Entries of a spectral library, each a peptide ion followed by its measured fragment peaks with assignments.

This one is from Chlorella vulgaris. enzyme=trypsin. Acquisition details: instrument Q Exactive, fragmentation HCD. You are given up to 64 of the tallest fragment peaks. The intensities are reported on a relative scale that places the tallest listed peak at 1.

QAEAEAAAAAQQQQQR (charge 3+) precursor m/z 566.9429
101.0712[0.50] [a1];
102.0552[0.25] [E immonium];
115.0870[0.24] [internal AA-28];
129.0659[0.16];
129.1024[0.76];
130.0863[0.32];
141.1022[0.42];
143.0815[0.35] [internal AA];
143.1180[0.33];
147.1127[0.60];
155.0811[0.18];
157.0971[0.28];
175.1189[0.57] [y1];
183.0765[0.33] [b2-17];
185.1652[0.16];
186.1236[0.23];
200.1028[0.43] [b2];
201.0871[0.40] [internal AE];
216.1339[0.15];
234.1448[0.78];
240.0974[0.30];
257.1237[0.22] [internal QQ];
271.1404[0.16] [internal AAQ];
272.1234[0.50] [internal AEA];
303.1772[0.41] [y2];
312.1177[0.27] [b3-17];
329.1449[0.17] [b3];
336.1524[0.24];
343.1600[0.18] [internal AEAA];
347.2289[0.42];
371.6715[0.30];
383.1547[0.27] [b4-17];
399.2032[0.31];
414.2050[0.22] [y3-17];
426.2062[0.20];
431.2361[0.43] [y3];
511.2136[0.16] [b5-18];
512.2001[0.17] [b5-17];
542.2645[0.32] [y4-17];
559.2951[0.88] [y4];
582.2538[0.21] [b6-18];
583.2419[0.23];
600.2631[0.34] [b6];
653.2895[0.31] [b7-18];
654.2796[0.25];
670.3278[0.34] [y5-17];
671.3021[0.61] [b7];
687.3530[1.00] [y5];
716.3814[0.17];
724.3268[0.33] [b8-18];
725.3160[0.22] [b8-17];
742.3342[0.36] [b8];
753.3776[0.42];
773.3920[0.19];
795.3618[0.20] [b9-18];
798.3837[0.49] [y6-17];
801.9030[0.78];
815.4108[0.87] [y6];
852.4418[0.16];
869.4187[0.27] [y7-17];
875.4476[0.16];
886.4473[0.75] [y7];
946.4871[0.21];
957.4862[0.28] [y8]
Confidence: high

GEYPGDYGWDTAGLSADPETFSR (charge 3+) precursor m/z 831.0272
102.0553[0.03] [E immonium];
110.0712[0.03];
120.0807[0.04] [F immonium];
130.0651[0.18];
131.0812[0.04];
136.0755[0.66] [Y immonium];
141.0655[0.04];
143.1178[0.05] [internal GL-28];
157.0967[0.06];
159.0763[0.11] [a2];
159.0915[0.06] [W immonium];
167.0813[0.03];
170.0597[0.06];
171.1122[0.03] [internal GL];
175.1187[0.06] [y1];
185.0918[0.10];
187.0710[0.14] [b2];
199.1068[0.03] [internal PE-28];
227.1018[0.04] [internal PE];
240.1338[0.04] [internal GLS-18];
258.1438[0.03] [internal GLS];
262.1503[0.04] [y2];
270.1078[0.18] [internal PGD];
274.1021[0.06] [internal SAD];
298.1755[0.03];
345.1399[0.03] [internal DTAG];
346.2078[0.06];
350.1338[0.07] [b3];
368.6840[0.14] [y6^2];
405.1766[0.05];
409.2187[0.05] [y3];
426.1974[0.03] [y7^2];
427.2201[0.03];
433.1711[0.07] [internal YPGD];
490.1826[0.03];
504.2471[0.05];
507.2189[0.04];
510.2661[0.15] [y4];
595.3140[0.03];
639.3112[0.06] [y5];
648.2738[0.04];
653.8158[0.07];
654.3343[0.03];
676.2641[0.06];
718.3564[0.03] [y6-18];
719.3438[0.04];
720.4053[0.05];
736.3609[1.00] [y6];
736.8506[0.03];
782.2922[0.03] [b7];
791.2959[0.09];
835.4333[0.09];
851.3871[0.18] [y7];
906.4676[0.12];
922.4258[0.14] [y8];
1009.4565[0.30] [y9];
1020.4068[0.03];
1071.4758[0.03] [y20^2];
1122.5435[0.05] [y10];
1179.5612[0.10] [y11];
1189.6230[0.08];
1250.6061[0.03] [y12];
1306.6256[0.05];
1369.5330[0.03] [b13]
Confidence: high

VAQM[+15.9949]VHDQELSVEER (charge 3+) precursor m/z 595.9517
101.0714[0.34] [Q immonium];
102.0554[0.22] [E immonium];
110.0714[0.37] [H immonium];
120.0805[0.13];
129.0658[0.23];
129.1022[0.61];
130.0863[0.20];
136.0755[0.47];
143.1178[1.00] [a2];
145.0968[0.16];
147.1128[0.39];
157.0609[0.27];
159.1127[0.17];
171.1123[0.44] [b2];
173.1282[0.27];
174.0870[0.51];
175.1190[0.50] [y1];
184.0710[0.21];
187.1075[0.14];
200.1024[0.24];
201.1231[0.22];
202.0820[0.68];
215.1385[0.14];
243.1335[0.19];
259.0928[0.13];
270.1447[0.14];
297.1555[0.32];
304.1607[0.41] [y2];
315.1654[0.30];
318.1452[0.16];
341.1815[0.14];
347.1379[0.18] [internal AQM[+15.9949]];
359.1922[0.76];
433.1996[0.33] [y3];
446.2242[0.22];
485.2371[0.15];
503.2448[0.48];
532.2742[0.25] [y4];
616.3300[0.32];
618.3177[0.13];
619.3036[0.90] [y5];
621.2935[0.43] [y10^2];
732.3896[0.39] [y6];
733.3560[0.42];
744.3416[0.30] [y12^2];
745.3683[0.37];
767.3629[0.27];
767.8599[0.39];
799.3649[0.17] [y13-18^2];
799.8632[0.40] [y13-17^2];
803.3710[0.13];
811.8907[0.27] [y14-64^2];
843.8904[0.33] [y14^2];
844.3945[0.42] [y7-17];
856.4042[0.16];
857.3965[0.13];
861.4250[0.19] [y7];
874.4136[0.82];
889.4320[0.27];
987.4981[0.39];
989.4903[0.41] [y8];
1084.5016[0.14];
1104.5151[0.45] [y9];
1241.5737[0.28] [y10]
Confidence: high